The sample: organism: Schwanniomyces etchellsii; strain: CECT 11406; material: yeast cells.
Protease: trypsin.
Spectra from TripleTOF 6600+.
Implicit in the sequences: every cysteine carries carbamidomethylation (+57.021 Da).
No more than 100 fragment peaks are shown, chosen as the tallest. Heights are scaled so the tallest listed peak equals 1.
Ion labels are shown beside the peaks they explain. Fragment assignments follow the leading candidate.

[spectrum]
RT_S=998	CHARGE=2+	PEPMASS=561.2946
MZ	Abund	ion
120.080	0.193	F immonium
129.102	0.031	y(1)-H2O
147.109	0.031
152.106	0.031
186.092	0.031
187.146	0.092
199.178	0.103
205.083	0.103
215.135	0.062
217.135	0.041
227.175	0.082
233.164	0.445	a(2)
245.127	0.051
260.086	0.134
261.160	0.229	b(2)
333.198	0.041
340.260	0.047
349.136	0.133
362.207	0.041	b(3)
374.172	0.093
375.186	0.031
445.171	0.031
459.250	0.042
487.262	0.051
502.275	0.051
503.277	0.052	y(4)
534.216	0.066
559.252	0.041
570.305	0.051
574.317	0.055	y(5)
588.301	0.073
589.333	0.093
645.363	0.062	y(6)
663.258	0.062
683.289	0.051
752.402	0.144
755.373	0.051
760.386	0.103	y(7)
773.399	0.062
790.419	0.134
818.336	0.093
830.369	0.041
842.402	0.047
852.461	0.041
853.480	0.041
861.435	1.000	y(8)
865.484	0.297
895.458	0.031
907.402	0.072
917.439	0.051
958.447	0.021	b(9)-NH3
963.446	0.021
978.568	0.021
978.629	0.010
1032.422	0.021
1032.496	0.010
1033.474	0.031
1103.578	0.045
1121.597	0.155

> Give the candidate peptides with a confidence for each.
FITDAANEIK (99%)

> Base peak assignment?
It is y(8) at m/z 861.435: the last 8 residues (TDAANEIK), charge 1+.

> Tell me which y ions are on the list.
y4, y5, y6, y7 and y8.

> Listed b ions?
b2 and b3.

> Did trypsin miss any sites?
No, none.